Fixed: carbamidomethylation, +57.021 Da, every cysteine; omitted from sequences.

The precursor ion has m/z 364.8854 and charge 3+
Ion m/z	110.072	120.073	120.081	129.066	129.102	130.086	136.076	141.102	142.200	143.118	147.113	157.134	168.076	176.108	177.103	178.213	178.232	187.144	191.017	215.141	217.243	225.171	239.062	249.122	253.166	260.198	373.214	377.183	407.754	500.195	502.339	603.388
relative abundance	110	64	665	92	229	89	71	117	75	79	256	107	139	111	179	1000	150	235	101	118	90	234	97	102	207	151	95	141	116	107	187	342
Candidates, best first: {"AGFTITK(gg)LK": "firm"}
Mods: a diglycine remnant of ubiquitin on K7
Precursor error: +0.4 ppm
Backbone bonds with an ion: 6 of 8
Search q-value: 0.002
Order taken from the database: A1-G2, F3-T4
Annotation: 120.08 -> imm F; 129.07 -> b2; 129.10 -> y1-H2O; 130.09 -> y1-NH3; 147.11 -> y1; 260.20 -> y2; 377.18 -> b4; 502.34 -> y3; 603.39 -> y4

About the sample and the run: The sample was obtained from Homo sapiens. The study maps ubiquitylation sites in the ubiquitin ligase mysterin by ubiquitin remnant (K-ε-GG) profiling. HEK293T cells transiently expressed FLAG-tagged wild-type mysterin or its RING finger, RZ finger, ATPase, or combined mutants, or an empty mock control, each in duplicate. Experimental condition: strain: HEK293T; material: cells; genotype: mysterin RZ finger mutant (H4509A) overexpression; extract: K-ε-GG ubiquitin remnant peptide enrichment. The peptides come from proteins digested with trypsin. Measured on Orbitrap Fusion Lumos (HCD).